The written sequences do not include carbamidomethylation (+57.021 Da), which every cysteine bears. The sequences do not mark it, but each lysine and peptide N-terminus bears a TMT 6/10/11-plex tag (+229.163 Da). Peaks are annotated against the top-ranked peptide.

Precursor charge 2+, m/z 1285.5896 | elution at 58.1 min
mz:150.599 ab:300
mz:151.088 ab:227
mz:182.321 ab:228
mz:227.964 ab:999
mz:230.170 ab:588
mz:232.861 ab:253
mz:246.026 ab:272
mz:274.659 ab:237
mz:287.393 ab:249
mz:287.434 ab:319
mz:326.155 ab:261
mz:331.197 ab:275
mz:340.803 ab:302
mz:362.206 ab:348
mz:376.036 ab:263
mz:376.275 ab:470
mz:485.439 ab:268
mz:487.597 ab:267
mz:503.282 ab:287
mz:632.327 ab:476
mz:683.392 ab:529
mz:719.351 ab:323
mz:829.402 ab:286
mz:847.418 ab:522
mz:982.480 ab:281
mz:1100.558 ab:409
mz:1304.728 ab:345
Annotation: 376.28 y1, 683.39 y4, 1100.56 y8, 503.28 b2, 632.33 b3, 719.35 b4, 847.42 b5, 829.40 b5-H2O, 362.21 a1, 230.17 whole tag
Plausible peptides:
#1 CLESQYQCGDGSCISGYK (confidence 0.90)
Mods: only the fixed ones; Chemical formula: C101[13C]8H170N26[15N]2O37S3; Calculated monoisotopic mass: 2569.1653 Da; Explained intensity: 44%; Cleavages seen: 7 of 17; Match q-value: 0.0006; Protein match: Terribly reduced optic lobes, isoform BD (trol, A0ACD4DAU3); Species: Drosophila melanogaster; Residues the ladder does not order: C1-L2, Y6-D10, G11-I14, S15-Y17

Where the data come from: Derived from Drosophila melanogaster. Conditions of this sample: material: embryos; time: 18-24 h after egg laying; extract: anti-HA immunoprecipitation; mixed conditions: BRWD3-HA IP and Oregon-R control IP, 3 replicates each. Digestion of the proteins employed trypsin. Run on Orbitrap Fusion, fragmented with HCD.